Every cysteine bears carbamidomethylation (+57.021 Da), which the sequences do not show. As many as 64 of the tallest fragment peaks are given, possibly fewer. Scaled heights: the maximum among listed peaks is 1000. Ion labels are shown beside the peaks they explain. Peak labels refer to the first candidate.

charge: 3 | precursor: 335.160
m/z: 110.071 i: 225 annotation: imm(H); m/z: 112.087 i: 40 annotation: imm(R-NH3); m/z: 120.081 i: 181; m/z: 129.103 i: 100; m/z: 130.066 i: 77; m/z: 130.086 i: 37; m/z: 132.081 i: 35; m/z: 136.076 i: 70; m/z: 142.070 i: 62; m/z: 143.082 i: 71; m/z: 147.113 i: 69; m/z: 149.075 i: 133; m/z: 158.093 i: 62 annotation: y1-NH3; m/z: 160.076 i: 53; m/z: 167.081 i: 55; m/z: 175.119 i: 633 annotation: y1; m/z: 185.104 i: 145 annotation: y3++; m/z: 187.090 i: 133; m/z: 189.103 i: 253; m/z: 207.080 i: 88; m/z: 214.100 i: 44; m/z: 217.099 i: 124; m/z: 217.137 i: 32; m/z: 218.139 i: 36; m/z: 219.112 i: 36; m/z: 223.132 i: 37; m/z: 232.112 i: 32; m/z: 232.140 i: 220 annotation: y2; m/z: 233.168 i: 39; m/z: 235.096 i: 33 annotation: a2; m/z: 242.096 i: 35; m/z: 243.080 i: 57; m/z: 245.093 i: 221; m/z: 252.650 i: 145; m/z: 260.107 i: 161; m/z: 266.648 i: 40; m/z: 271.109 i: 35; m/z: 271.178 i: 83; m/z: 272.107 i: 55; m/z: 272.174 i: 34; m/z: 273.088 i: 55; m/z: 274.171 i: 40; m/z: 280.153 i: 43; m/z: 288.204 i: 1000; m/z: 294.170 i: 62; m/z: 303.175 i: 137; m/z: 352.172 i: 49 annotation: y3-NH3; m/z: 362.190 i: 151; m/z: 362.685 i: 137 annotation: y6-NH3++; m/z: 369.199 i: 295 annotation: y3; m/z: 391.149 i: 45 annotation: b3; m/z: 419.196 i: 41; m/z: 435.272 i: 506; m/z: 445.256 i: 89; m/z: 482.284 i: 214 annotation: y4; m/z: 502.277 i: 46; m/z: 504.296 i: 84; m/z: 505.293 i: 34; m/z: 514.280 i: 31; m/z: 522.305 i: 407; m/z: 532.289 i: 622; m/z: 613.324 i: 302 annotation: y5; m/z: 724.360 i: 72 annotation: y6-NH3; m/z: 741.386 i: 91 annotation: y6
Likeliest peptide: MMQMIHGR
Match probability: 0.99
Not ruled out: -
Molecular formula: C40H70N14O10S3
Calculated monoisotopic mass: 1002.4561 Da
Backbone bonds with an ion: 6 of 7
Observed mass: 1002.458 Da
Order not fixed by the main ion series: none

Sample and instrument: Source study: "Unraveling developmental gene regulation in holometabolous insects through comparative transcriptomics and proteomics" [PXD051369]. organism=Bombyx mori. The sample: material: whole animal; time: pupa, day 3 post-pupation; stage: pupa. The digestion used trypsin. Fragmentation by HCD; spectra measured on Orbitrap Exploris 480.